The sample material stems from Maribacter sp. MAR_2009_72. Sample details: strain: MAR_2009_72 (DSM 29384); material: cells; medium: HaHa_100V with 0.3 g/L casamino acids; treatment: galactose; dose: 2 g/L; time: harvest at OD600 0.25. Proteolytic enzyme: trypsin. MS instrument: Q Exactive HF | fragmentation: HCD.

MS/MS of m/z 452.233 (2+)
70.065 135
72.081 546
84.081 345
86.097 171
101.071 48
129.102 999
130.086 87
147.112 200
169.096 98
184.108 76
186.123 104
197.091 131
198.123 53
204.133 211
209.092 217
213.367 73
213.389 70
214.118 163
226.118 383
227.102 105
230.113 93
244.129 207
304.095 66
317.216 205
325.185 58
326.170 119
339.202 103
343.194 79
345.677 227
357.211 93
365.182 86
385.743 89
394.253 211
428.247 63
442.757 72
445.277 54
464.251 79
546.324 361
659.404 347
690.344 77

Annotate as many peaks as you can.
* 147.112 = y1
* 365.182 = y3
* 464.251 = y4
* 690.344 = y6
* 345.677 = y6²⁺
* 214.118 = b2
* 129.102 = y1-H2O
* 130.086 = y1-NH3
* 197.091 = b2-NH3
* 186.123 = a2
* 326.170 = internal-PEV
* 70.065 = immonium P
* 72.081 = immonium V
* 84.081 = immonium K-NH3

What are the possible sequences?
VNPEVMSK (prob. 0.99)

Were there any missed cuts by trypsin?
No missed cleavages.